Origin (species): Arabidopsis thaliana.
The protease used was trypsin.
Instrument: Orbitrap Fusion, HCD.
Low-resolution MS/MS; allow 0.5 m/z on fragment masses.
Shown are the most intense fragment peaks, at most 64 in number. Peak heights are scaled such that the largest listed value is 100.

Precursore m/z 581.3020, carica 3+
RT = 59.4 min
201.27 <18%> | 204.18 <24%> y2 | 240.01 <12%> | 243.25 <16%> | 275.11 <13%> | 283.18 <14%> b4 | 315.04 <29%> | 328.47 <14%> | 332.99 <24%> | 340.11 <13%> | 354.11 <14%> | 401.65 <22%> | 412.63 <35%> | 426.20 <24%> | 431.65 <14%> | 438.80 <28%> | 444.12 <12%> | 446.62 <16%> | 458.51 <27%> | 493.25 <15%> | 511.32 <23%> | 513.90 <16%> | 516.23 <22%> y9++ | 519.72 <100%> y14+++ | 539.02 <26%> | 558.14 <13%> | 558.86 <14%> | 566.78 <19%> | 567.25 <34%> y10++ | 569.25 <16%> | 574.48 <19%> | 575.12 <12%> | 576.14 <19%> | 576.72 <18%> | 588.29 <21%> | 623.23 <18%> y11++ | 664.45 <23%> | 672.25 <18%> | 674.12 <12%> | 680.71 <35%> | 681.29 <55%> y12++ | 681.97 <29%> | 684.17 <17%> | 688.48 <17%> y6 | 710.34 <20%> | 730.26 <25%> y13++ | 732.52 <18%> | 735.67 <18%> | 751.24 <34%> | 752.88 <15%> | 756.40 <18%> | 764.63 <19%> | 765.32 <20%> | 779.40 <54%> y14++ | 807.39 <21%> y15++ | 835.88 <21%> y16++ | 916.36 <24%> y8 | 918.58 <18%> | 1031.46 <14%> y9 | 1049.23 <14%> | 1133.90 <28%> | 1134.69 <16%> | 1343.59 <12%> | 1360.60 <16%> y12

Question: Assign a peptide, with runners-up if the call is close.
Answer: AGGPVDLTDDLDKLQGK
Est. probability: 0.99

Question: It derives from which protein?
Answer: Plastid-lipid-associated protein 6, chloroplastic (PAP6, Q9LW57), residues 122 to 138; the same sequence is also encoded elsewhere (other genes: 2).

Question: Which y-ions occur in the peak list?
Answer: y2, y6, y8, y9, y10, y11, y12, y13, y14, y15 and y16.

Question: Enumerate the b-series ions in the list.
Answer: b4.

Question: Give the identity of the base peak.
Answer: m/z 519.72 is assigned as y14+++, that is, the last 14 residues (PVDLTDDLDKLQGK), charge 3+.